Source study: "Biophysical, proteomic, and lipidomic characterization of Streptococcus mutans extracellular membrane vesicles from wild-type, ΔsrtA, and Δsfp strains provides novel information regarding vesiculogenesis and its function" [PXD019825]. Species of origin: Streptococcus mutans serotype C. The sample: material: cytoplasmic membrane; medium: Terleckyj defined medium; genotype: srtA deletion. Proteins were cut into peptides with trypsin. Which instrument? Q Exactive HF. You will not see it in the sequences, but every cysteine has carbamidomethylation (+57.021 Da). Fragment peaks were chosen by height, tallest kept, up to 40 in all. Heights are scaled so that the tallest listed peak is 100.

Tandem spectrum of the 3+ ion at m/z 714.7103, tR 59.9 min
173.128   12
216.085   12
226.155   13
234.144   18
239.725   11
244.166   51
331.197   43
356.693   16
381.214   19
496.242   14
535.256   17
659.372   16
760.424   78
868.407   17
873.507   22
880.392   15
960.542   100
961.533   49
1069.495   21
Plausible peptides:
1. KLDFAHANDGISLTTQVSPK (0.90)
Mods: none; Mass error: -1.2 ppm; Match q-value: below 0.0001; Source protein: Formate acetyltransferase (pfl, Q59934); Protein positions: 664-683; Observed mass: 2141.109 Da; Order taken from the database: K1-H6, A7-G10, T15-V17, P19-K20
Ion assignments:
244.166: y2
331.197: y3
659.372: y6
760.424: y7
873.507: y8
960.542: y9
356.693: b6 2+
1069.495: b10
535.256: b10 2+
226.155: y2-H2O